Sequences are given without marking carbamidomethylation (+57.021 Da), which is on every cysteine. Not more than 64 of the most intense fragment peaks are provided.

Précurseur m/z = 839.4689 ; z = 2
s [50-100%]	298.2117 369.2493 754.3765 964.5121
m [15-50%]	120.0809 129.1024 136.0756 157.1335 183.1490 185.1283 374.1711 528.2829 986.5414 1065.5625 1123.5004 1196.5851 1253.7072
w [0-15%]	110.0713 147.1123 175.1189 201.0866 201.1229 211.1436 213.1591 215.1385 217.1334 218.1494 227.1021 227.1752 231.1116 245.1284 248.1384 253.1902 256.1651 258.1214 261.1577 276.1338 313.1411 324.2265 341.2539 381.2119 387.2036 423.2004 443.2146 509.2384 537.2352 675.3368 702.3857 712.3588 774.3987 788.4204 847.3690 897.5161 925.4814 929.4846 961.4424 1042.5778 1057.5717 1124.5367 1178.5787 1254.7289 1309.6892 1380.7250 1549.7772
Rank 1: AILALMTPLPEFYAK, probability 0.99
Modified residues: none
Precursor mass error: +1.2 ppm
Backbone bonds with an ion: 10 of 14
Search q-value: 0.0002
Source protein: Annexin (LOC409533, A0A7M7TFN0)
Species: Apis mellifera
Precursor neutral mass: 1676.923 Da
Peak identities:
120.0809: imm(F)
129.1024: y1-H2O
136.0756: imm(Y)
147.1123: y1
157.1335: a2
183.1490: internal PL-CO
185.1283: b2
201.1229: y2-NH3
211.1436: internal PL
218.1494: y2
227.1021: internal PE
227.1752: internal IL
298.2117: b3
341.2539: a4
369.2493: b4
374.1711: internal PEF
381.2119: y3
528.2829: y4
537.2352: internal PEFY
754.3765: y6
964.5121: y8
1065.5625: y9
1178.5787: y10-H2O
1309.6892: y11
1380.7250: y12

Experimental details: Species: Apis mellifera. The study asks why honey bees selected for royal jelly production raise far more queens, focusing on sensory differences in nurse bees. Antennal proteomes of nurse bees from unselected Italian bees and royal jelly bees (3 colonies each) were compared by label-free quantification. Proteolysis was carried out with trypsin. Instrument = Q Exactive.